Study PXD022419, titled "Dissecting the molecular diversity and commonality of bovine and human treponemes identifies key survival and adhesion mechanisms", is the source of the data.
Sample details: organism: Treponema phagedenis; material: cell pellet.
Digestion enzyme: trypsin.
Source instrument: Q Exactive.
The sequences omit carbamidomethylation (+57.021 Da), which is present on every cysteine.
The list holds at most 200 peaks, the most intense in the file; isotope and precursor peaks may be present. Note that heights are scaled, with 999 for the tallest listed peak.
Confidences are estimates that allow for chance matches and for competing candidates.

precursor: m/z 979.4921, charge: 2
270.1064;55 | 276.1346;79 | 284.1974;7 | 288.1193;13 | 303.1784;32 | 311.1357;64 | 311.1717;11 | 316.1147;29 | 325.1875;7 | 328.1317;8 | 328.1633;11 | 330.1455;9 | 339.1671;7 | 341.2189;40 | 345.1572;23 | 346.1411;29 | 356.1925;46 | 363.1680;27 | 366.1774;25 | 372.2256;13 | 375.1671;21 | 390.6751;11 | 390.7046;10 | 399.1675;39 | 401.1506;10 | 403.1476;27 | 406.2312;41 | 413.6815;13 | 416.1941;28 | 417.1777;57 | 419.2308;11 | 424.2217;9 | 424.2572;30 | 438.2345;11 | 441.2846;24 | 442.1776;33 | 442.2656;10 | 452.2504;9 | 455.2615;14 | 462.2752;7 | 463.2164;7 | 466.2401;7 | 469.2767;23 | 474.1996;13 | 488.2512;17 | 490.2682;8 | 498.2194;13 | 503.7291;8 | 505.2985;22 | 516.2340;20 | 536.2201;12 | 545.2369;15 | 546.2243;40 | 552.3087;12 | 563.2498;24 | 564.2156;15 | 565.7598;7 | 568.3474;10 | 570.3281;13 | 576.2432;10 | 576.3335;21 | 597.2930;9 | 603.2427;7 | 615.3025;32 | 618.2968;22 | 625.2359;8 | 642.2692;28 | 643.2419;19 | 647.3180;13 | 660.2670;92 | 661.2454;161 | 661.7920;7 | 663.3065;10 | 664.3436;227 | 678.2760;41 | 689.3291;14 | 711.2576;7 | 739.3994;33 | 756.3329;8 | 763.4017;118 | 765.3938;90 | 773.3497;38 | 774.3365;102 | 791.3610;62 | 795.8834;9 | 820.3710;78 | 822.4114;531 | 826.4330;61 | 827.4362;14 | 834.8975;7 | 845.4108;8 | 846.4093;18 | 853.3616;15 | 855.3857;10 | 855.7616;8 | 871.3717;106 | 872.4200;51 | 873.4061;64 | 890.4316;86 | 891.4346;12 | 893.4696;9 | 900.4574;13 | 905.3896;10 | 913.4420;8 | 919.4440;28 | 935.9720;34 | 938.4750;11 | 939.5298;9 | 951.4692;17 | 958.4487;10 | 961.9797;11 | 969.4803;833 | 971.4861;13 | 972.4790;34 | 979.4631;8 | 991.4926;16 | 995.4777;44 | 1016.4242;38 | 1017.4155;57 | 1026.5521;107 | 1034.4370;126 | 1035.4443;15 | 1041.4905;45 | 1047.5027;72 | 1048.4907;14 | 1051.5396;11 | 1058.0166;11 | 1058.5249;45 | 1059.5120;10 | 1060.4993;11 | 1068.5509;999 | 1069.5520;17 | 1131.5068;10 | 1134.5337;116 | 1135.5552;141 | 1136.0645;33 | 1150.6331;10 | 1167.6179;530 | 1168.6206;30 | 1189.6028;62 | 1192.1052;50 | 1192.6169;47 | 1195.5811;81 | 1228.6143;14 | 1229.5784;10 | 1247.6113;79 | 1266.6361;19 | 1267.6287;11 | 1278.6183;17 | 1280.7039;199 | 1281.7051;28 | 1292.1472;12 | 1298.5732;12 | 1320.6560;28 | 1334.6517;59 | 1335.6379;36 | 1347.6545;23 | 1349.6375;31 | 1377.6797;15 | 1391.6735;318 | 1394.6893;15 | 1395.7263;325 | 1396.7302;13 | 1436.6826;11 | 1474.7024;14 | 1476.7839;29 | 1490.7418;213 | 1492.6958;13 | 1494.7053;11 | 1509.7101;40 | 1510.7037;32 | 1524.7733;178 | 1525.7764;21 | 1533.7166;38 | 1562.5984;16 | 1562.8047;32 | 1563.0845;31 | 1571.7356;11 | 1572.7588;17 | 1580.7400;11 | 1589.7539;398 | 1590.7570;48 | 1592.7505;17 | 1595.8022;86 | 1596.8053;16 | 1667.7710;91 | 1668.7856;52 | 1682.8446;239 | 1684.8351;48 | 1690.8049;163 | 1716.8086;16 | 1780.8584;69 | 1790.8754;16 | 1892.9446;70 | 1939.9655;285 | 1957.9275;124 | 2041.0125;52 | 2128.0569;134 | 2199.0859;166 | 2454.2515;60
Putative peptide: QFSAEDLVVFGTPTYAGR
Certainty: 0.99
PTMs: none
Molecular formula: C89H132N22O28
Residues whose order the peaks leave open: Q1-F2, A16-R18
Peak labels: 303.18 [y3], 466.24 [y4], 664.34 [y6], 765.39 [y7], 822.41 [y8], 969.48 [y9], 1068.55 [y10], 1167.62 [y11], 1280.70 [y12], 1395.73 [y13], 1524.77 [y14], 1595.80 [y15], 1682.84 [y16], 276.13 [b2], 363.17 [b3], 563.25 [b5], 678.28 [b6], 791.36 [b7], 890.43 [b8], 1391.67 [b13], 647.32 [y6-NH3], 951.47 [y9-H2O], 345.16 [b3-H2O], 346.14 [b3-NH3], 416.19 [b4-H2O], 417.18 [b4-NH3], 545.24 [b5-H2O], 546.22 [b5-NH3], 660.27 [b6-H2O], 661.25 [b6-NH3], 773.35 [b7-H2O], 774.34 [b7-NH3], 872.42 [b8-H2O], 873.41 [b8-NH3], 971.49 [b9-H2O], 972.48 [b9-NH3], 288.12 [internal SAE], 316.11 [internal AED], 403.15 [internal SAED], 891.43 [b8 M+1], 1069.55 [y10 M+1], 1168.62 [y11 M+1], 1281.71 [y12 M+1], 1396.73 [y13 M+1], 1525.78 [y14 M+1], 1596.81 [y15 M+1]
Probable second peptide in the scan: IVQTQGDSETFQQALAASFLISADQAHGTHPNYLEK, charge 4, m/z 979.73; its peaks: 341.22 [b3], 442.27 [b4], 552.31 [y4], 570.33 [b5], 763.40 [y6], 900.46 [y7], 958.45 [b9], 1058.52 [y9], 1394.69 [y12], 1509.71 [y13], 1533.72 [b14], 1580.74 [y14], 1780.86 [y16], 2041.01 [y18], 2128.06 [y19], 2199.09 [y20], 2454.25 [y23]